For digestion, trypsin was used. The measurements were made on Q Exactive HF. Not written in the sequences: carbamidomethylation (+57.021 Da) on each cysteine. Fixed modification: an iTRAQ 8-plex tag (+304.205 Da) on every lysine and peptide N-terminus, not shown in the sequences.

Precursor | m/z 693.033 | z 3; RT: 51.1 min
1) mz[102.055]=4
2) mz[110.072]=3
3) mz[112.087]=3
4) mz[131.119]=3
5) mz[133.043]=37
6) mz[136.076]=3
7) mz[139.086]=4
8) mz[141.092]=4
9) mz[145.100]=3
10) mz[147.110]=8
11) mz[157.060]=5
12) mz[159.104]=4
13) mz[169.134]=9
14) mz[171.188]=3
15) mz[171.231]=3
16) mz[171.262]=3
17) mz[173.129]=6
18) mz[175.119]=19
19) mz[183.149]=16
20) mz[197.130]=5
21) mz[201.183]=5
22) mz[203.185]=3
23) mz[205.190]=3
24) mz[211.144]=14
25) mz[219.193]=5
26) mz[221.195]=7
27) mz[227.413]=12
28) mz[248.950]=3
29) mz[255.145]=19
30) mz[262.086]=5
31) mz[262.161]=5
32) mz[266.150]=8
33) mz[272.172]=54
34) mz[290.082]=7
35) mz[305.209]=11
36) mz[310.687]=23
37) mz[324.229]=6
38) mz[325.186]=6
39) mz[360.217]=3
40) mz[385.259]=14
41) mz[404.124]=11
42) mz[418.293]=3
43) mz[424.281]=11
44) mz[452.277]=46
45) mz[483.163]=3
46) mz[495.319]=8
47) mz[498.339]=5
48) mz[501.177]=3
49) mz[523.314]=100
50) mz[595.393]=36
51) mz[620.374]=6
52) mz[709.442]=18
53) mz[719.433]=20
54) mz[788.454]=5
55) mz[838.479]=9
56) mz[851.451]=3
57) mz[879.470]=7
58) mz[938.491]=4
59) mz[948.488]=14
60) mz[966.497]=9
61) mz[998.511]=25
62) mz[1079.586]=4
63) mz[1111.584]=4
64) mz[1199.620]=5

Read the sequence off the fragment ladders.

The precursor ion (m/z 693.033, charge 3+) has a neutral mass of 2076.077 Da.

y ladder, starting at 19.018 for water plus a proton, read from the C-terminus:
y1 175.119: +156.101 = R
y2 272.172: +97.053 = P
y3 385.259: +113.087 = L/I
y4 498.339: +113.080 = L/I
y5 595.393: +97.054 = P
y6 709.442: +114.049 = N
y7 838.479: +129.037 = E
y8 998.511: +160.032 = C(+57.02)
y9 1111.584: +113.073 = L/I
Final y -> MH+: 965.50 = a gap of unknown composition

From the N-terminus, the b series, with one proton (1.007) as its origin:
b1 452.277: +451.270 = F with the terminal +304.21
b2 523.314: +71.037 = A
b3 620.374: +97.060 = P
b4 719.433: +99.059 = V
b5 879.470: +160.037 = C(+57.02)
b6 966.497: +87.027 = S
b7 1079.586: +113.089 = L/I

The peptide comes out as FAPVCSICENPIIPR, calculated mass 2076.080 Da. Telling L from I takes more than these masses.

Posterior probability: 99%
Marked peaks: 102.055 (immonium E) | 112.087 (immonium R-17) | 133.043 (immonium C(cam)) | 169.134 (internal-PV-28) | 175.119 (y1) | 183.149 (internal-PI-28) | 197.130 (internal-PV) | 211.144 (internal-PI) | 255.145 (y2-17) | 262.086 (internal-CE-28) | 272.172 (y2) | 290.082 (internal-CE) | 324.229 (internal-PII) | 325.186 (internal-NPI) | 385.259 (y3) | 404.124 (internal-CEN) | 424.281 (a1) | 452.277 (b1) | 495.319 (a2) | 498.339 (y4) | 501.177 (internal-CENP) | 523.314 (b2) | 595.393 (y5) | 620.374 (b3) | 709.442 (y6) | 719.433 (b4) | 838.479 (y7) | 879.470 (b5) | 948.488 (b6-18) | 966.497 (b6) | 998.511 (y8) | 1079.586 (b7) | 1111.584 (y9)